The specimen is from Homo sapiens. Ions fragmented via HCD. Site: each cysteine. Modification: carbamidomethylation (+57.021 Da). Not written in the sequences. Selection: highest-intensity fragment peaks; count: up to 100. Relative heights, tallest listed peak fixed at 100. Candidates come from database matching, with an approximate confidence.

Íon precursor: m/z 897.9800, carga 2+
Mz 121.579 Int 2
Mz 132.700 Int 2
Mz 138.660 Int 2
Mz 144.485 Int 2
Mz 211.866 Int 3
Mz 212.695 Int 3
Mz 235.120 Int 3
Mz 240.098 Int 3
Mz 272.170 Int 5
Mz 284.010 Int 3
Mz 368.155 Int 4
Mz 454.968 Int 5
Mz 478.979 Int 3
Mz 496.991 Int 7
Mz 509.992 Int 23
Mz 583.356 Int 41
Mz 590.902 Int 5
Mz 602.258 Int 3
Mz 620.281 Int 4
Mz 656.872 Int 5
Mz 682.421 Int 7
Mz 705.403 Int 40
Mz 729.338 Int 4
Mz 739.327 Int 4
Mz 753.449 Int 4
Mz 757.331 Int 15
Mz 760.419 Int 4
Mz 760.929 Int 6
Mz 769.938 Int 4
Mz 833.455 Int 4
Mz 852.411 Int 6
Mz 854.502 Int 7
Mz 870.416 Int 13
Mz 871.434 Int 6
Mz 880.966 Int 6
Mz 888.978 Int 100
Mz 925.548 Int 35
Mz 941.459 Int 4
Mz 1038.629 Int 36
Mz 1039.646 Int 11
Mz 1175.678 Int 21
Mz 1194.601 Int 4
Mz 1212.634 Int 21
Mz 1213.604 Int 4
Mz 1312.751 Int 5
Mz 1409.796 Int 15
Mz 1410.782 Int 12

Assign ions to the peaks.
272.170 y2 +PR, 583.356 y5 +PLT, 682.421 y6 +V, 753.449 y7 +A, 854.502 y8 +T, 925.548 y9 +A, 1038.629 y10 +L, 1175.678 y11 +H, 1312.751 y12 +H, 656.872 y12++, 1409.796 y13 +P, 705.403 y13++, 833.455 y15++ +QQ, 620.281 b5, 757.331 b6 +H, 870.416 b7 +L, 941.459 b8 +A, 1212.634 b11 +TAV, 760.419 y14-H2O++, 760.929 y14-NH3++, 240.098 b2-H2O, 368.155 b3-H2O, 602.258 b5-H2O, 739.327 b6-H2O, 852.411 b7-H2O, 1194.601 b11-H2O, 729.338 a6, 888.978 p-H2O++, 235.120 PH internal

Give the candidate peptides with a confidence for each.
  EQQPHHLATAVPLTPR | 99%

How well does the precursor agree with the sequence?
Calculated m/z: 897.9841; error: -4.6 ppm.